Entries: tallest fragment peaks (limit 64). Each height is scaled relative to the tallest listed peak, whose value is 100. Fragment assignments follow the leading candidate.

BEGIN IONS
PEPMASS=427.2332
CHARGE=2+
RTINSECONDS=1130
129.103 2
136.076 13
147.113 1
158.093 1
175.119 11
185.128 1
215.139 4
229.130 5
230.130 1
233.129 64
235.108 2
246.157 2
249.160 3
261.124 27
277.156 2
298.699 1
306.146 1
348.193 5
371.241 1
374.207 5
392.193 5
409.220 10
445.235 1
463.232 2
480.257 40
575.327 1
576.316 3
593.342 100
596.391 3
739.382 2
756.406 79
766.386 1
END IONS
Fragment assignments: {"y1": 175.12, "y2": 246.16, "y3": 409.22, "y4": 480.26, "y5": 593.34, "y6": 756.41, "b2": 261.12, "b3": 374.21, "y1-NH3": 158.09, "y2-NH3": 229.13, "y3-NH3": 392.19, "y4-NH3": 463.23, "y5-NH3": 576.32, "y6-NH3": 739.38, "a2": 233.13, "LA internal": 185.13, "AY internal": 235.11, "YL-CO internal": 249.16, "YL internal": 277.16, "AYA internal": 306.15, "YLA internal": 348.19, "Y immonium": 136.08}
Best candidate: PYLAYAR
ID confidence: 0.99
PTMs: none; Molecular formula: C41H60N10O10; Precursor error: +2.9 ppm; Intensity explained: 96%; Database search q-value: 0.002; Protein match: Ribose-phosphate pyrophosphokinase (prsA, Q6M061); Species: Methanococcus maripaludis; Peptide ends: one end was not made by the enzyme; Stretches of unproven order: none

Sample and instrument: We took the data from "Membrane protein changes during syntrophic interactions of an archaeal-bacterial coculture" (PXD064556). The study covers Nitratidesulfovibrio vulgaris str. Hildenborough and Methanococcus maripaludis S2. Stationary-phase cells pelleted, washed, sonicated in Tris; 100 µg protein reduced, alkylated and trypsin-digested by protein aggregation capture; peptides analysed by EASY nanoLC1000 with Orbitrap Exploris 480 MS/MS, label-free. The sample: treatment: monoculture; material: whole cells; medium: CCMA medium, anaerobic, 37 °C; time: stationary phase. Digestion was done with trypsin. How were the spectra acquired? On Orbitrap Exploris 480, using HCD.